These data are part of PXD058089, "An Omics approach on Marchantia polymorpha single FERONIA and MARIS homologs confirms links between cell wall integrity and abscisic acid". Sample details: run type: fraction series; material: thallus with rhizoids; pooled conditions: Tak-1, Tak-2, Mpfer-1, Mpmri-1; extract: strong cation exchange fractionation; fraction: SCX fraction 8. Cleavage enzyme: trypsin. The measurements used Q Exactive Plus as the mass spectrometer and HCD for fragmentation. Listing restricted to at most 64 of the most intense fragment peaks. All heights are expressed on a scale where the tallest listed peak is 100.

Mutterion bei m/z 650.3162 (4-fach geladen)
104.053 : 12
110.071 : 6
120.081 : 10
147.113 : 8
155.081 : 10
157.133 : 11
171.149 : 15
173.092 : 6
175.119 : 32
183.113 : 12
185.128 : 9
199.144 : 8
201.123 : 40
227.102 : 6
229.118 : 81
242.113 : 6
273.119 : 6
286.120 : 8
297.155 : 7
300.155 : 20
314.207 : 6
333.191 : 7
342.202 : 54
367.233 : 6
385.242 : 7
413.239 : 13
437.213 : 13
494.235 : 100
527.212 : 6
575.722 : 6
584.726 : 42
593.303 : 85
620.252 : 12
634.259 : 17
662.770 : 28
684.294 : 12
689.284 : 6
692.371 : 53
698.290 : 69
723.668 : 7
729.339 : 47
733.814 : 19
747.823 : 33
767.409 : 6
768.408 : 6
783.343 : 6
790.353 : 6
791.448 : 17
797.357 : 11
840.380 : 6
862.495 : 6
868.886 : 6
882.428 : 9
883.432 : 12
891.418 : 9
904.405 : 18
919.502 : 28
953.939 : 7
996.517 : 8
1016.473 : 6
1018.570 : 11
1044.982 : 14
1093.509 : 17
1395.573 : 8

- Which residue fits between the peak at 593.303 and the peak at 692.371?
  The interval measures 99.068 and matches valine (V), residue mass 99.068.

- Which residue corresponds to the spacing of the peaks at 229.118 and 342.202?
  The observed gap, 113.084, agrees with the residue mass of leucine or isoleucine (L/I), 113.084.

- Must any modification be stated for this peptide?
  No reportable modification.

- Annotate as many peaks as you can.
  175.12 (y1), 437.21 (y3), 494.24 (y4), 593.30 (y5), 297.16 (y5(2+)), 692.37 (y6), 919.50 (y9), 1018.57 (y10), 891.42 (y16(2+)), 1016.47 (y18(2+)), 1044.98 (y19(2+)), 1093.51 (y20(2+)), 729.34 (y20(3+)), 229.12 (b2), 342.20 (b3), 413.24 (b4), 840.38 (b15(2+)), 868.89 (b16(2+)), 904.41 (b17(2+)), 953.94 (b18(2+)), 273.12 (y2-17), 201.12 (a2), 314.21 (a3), 385.24 (a4), 155.08 (int PG), 157.13 (int LA-28), 171.15 (int VV-28), 185.13 (int LA), 199.14 (int VV), 242.11 (int PGS), 300.16 (int DLA), 104.05 (Imm-M), 110.07 (Imm-H), 120.08 (Imm-F)

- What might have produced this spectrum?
  1. IDLAPGSYMQHDHDVGAVVVGFDR 99%

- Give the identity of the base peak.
  The signal at m/z 494.235 is annotated y4: the last 4 residues (GFDR), charge 1+.

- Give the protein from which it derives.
  phosphoglycolate phosphatase (Mp_1g26280, A0AAF6AUG4), residues 211 to 234.